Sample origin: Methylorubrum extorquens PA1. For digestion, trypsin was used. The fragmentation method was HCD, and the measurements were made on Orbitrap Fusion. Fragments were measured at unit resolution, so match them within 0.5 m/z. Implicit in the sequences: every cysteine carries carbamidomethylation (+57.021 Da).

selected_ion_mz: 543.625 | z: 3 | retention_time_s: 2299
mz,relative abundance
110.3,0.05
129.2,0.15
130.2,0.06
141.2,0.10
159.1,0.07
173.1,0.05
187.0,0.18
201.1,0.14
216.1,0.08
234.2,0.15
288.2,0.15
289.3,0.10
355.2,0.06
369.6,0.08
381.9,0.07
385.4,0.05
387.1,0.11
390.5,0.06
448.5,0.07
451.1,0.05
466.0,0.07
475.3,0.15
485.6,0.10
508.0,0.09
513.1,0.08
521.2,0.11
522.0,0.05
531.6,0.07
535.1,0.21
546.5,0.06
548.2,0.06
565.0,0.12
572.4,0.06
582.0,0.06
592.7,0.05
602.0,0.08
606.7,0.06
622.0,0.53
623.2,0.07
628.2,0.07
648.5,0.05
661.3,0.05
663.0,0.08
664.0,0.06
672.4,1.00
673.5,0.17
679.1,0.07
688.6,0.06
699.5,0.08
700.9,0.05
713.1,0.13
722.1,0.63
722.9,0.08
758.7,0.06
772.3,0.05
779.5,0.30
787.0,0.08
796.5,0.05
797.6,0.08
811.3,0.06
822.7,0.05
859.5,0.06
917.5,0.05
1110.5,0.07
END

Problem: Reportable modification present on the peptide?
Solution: No reportable modification.

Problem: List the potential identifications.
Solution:
  ADVTNLRSPAEAGLSK	secure

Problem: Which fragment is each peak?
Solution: y1-H2O = 129.2, a2 = 159.1, b2 = 187.0, y2-H2O = 216.1, y2 = 234.2, b4 or y8++ = 387.1, y5 = 475.3, y10++ = 508.0, b10++ = 513.1, y11++ = 565.0, y12++ = 622.0, y13++ = 672.4, y14-H2O++ = 713.1, y14++ = 722.1, y8 = 772.3, y15++ = 779.5, y9 = 859.5

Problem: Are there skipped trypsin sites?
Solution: The enzyme failed to cut after R7, giving a count of 1.

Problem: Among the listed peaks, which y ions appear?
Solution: y2, y5, y8, y9, y10, y11, y12, y13, y14 and y15.

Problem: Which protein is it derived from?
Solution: SufD family Fe-S cluster assembly protein (KEC54_22400, A0AAX3WF51), residues 2 to 17 (shared; other genes: 1).